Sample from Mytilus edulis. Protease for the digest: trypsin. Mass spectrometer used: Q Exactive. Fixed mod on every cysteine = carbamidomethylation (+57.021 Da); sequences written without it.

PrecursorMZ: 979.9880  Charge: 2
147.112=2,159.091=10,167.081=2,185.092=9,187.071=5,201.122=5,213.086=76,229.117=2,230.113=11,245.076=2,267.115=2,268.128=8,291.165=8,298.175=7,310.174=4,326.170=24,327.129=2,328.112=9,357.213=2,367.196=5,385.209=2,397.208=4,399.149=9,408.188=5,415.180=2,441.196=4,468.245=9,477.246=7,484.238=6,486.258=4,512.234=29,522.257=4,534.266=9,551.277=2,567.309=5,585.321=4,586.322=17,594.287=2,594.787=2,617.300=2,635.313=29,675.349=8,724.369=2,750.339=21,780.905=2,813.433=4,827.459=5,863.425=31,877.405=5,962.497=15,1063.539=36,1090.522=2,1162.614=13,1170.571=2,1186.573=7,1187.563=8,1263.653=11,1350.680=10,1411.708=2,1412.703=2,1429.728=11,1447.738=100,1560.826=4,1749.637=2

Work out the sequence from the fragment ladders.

The neutral mass calculated from the precursor m/z 979.9880 and charge 2+ is 1957.961 Da.

y ions in order from the C-terminus, measured from water plus a proton (19.018):
y1 147.112: +128.094 = K
y3 291.165: +144.053 = tentatively G + S, order unknown
y4 477.246: +186.081 = W
y5 534.266: +57.020 = G
y6 635.313: +101.047 = T
y7 750.339: +115.026 = D
y8 863.425: +113.086 = L/I
y9 962.497: +99.072 = V
y10 1063.539: +101.042 = T
y11 1162.614: +99.075 = V
y12 1263.653: +101.039 = T
y13 1350.680: +87.027 = S
y14 1447.738: +97.058 = P
y15 1560.826: +113.088 = L/I
Remainder from the last y ion to MH+: 398.14 = a gap (residues unknown)

b series, reading in from the N-terminus, initial value a proton (1.007):
b(n) 187.071: +186.064 = tentatively W, or A + D, or E + G, order unknown
b(n) 399.149: +212.078 = tentatively D + P, order unknown
b(n) 512.234: +113.085 = L/I

Reading, N- to C-terminus: {186.064}{212.078}LPSTVTVLDTGW{144.053}K (unresolved stretches are given as masses). I and L are not distinguished.

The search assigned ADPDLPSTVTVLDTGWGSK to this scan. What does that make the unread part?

186.064: AD, 186.064 by calculation
212.078: PD, 212.080 by calculation
144.053: GS, 144.053 by calculation
Calculated mass 1957.963 Da; observed 1957.961 Da.

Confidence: firm
Labelled peaks:
- y1, 147.112
- imm. W, 159.091
- internal PS-H2O, 167.081
- internal PS, 185.092
- b2, 187.071
- internal TV, 201.122
- internal DP, 213.086
- internal DL, 229.117
- y3, 291.165
- internal LPS, 298.175
- internal PDL, 326.170
- internal DPD, 328.112
- internal PSTV, 385.209
- b4, 399.149
- internal DPDL, 441.196
- y4, 477.246
- a5, 484.238
- internal PSTVT, 486.258
- b5, 512.234
- y5, 534.266
- internal PSTVTV, 585.321
- y6-H2O, 617.300
- y6, 635.313
- y14 2+, 724.369
- y7, 750.339
- y8, 863.425
- y9, 962.497
- y10, 1063.539
- y11, 1162.614
- y12, 1263.653
- y13, 1350.680
- y14-H2O, 1429.728
- y14, 1447.738
- y15, 1560.826